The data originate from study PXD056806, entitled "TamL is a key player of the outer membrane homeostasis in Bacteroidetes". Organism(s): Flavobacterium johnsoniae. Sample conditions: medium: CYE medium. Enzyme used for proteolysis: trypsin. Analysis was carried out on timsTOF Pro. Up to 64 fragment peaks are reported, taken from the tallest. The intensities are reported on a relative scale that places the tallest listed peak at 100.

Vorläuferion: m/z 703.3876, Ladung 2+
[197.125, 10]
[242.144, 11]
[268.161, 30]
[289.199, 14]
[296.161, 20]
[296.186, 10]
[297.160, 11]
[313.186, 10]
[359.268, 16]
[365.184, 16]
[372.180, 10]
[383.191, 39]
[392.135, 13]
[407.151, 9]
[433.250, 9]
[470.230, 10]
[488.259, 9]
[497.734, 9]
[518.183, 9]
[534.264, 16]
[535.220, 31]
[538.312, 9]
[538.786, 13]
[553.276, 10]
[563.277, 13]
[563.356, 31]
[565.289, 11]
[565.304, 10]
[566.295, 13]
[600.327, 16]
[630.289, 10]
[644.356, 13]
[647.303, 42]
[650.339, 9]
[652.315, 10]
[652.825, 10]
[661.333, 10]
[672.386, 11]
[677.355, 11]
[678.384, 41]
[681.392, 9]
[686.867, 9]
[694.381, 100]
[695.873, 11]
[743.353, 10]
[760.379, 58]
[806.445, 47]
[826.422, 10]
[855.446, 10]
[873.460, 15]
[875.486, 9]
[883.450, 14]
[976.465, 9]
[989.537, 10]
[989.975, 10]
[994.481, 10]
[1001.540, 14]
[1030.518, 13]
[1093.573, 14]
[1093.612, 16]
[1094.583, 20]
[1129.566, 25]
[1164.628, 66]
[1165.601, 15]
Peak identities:
ion	m/z
precursor-H2O++	694.38
y_11	1164.63
y_7	806.45
y_6	678.38
b_4-NH3	383.19
y_5	563.36
b_11-NH3	1129.57
b_3-NH3	296.16
y_3	359.27
b_6	600.33
y_10	1093.57
y_10-NH3++	538.79
b_5-NH3	470.23
b_3	313.19
y_9-NH3	989.54
Assignment: QLASSLQDGFVLK, probability 99%
Share of listed intensity explained: 41% | Cleavages seen: 6 of 12 | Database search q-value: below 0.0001 | Species: Flavobacterium johnsoniae